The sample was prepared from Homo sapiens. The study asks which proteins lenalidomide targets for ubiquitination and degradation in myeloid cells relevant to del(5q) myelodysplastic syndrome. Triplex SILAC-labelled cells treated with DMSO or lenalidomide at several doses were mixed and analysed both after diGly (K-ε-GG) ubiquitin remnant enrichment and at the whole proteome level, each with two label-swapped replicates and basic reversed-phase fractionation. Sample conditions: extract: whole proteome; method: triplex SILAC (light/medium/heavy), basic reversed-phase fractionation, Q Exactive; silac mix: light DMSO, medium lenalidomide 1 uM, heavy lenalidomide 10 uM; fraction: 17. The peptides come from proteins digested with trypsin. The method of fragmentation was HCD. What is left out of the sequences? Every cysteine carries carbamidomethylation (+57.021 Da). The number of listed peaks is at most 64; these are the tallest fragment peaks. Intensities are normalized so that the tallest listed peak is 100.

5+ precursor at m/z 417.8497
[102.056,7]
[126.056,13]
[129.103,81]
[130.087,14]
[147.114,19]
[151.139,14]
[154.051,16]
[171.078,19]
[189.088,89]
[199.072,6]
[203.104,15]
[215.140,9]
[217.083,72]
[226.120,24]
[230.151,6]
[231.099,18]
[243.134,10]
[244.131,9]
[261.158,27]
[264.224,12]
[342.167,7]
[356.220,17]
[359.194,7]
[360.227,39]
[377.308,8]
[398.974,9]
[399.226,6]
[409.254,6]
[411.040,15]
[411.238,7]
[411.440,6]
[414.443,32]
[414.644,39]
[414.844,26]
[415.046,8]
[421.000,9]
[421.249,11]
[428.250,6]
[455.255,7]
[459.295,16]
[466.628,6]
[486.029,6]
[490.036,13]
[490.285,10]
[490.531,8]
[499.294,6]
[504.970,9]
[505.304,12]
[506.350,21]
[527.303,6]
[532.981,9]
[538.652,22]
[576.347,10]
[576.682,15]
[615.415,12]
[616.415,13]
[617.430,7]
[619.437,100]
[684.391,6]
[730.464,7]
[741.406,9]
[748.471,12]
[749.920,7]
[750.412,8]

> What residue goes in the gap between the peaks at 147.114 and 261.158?
Delta = 114.044; match: asparagine (N) (residue mass 114.043).

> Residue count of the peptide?
The peptide has 18 residues.

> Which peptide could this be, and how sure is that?
KTEITDKLRGEINKVVNK
Posterior probability: 0.99
Alternative assignments: none in contention

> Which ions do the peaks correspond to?
immonium E: 102.056
y1-H2O: 129.103
y1-NH3: 130.087
y1: 147.114
b2: 230.151
y2-NH3: 244.131
y2: 261.158
b3-NH3: 342.167
b3: 359.194
y3: 360.227
prec-NH3^5: 414.443
prec-NH3^5 M+1: 414.644
prec-NH3^5 M+2: 414.844
prec-NH3^5 M+3: 415.046
b4-NH3: 455.255
y4: 459.295
y12+++: 466.628
y13+++: 504.970
y13+++ M+1: 505.304
y14+++: 538.652
y15+++: 576.347
y15+++ M+1: 576.682
b12-NH3++: 684.391
b13-NH3++: 741.406
b13++: 749.920